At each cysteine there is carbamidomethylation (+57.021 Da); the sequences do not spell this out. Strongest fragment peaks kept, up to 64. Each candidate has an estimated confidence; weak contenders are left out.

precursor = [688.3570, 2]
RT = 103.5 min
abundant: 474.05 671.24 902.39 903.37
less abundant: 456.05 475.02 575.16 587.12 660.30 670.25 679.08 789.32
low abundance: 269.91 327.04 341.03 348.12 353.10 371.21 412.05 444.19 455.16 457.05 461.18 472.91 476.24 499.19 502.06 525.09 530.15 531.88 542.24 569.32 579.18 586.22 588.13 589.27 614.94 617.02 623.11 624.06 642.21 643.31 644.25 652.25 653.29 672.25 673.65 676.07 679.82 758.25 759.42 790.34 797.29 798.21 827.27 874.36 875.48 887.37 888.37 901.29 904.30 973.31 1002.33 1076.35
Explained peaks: 474.05 y5; 587.12 y6; 797.29 y8; 1076.35 y11; 579.18 b5; 789.32 b7; 902.39 b8; 456.05 y5-H2O; 874.36 a8; 679.08 p-H2O++; 457.05 y5-H2O 13C; 475.02 y5 13C; 588.13 y6 13C; 790.34 b7 13C; 798.21 y8 13C; 903.37 b8 13C
Best hit: WIAHAPLLPGDGE
Confidence: 99%
Molecular formula: C64H94N16O18
Precursor error: +4.5 ppm
Cleavages seen: 4 of 12
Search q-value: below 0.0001
Protein: Transposase InsC for insertion element IS2A (insC1, P0CF40)
Location: 109-121
Organism: Escherichia coli

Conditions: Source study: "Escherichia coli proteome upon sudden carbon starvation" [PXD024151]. Sampled organism(s): Escherichia coli. The sample: material: cells. Digested with trypsin. Acquisition: CID on LTQ Orbitrap Elite. Fragment tolerance: 0.5 m/z.